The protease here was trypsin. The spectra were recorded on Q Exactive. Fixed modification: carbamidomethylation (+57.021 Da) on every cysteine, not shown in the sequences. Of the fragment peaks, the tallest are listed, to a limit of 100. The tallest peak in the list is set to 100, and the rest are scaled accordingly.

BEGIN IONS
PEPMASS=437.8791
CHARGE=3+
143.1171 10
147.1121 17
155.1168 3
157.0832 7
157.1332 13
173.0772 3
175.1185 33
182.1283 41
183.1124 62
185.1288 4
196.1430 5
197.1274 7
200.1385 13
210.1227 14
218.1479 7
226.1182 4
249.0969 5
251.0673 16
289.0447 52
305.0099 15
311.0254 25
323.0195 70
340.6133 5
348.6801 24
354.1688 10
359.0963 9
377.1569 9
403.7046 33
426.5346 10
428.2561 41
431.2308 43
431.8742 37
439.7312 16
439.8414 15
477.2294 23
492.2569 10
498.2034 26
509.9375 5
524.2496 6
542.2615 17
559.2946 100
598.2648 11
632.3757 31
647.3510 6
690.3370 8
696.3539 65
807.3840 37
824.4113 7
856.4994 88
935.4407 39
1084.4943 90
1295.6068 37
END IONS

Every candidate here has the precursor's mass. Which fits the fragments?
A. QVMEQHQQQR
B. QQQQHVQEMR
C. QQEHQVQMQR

A - QVMEQHQQQR. Counting the matched b and y ions gives 8 for A, 1 for B and 1 for C.

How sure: high
Annotated peaks: y1 (175.12), a2 (200.14), b2-H2O (210.12), y5²⁺ (348.68), y3 (431.23), precursor-H2O³⁺ (431.87), y7²⁺ (477.23), y4 (559.29), b5-H2O (598.26), y5 (696.35), y6-NH3 (807.38), y6 (824.41), y7-H2O (935.44), y8 (1084.49)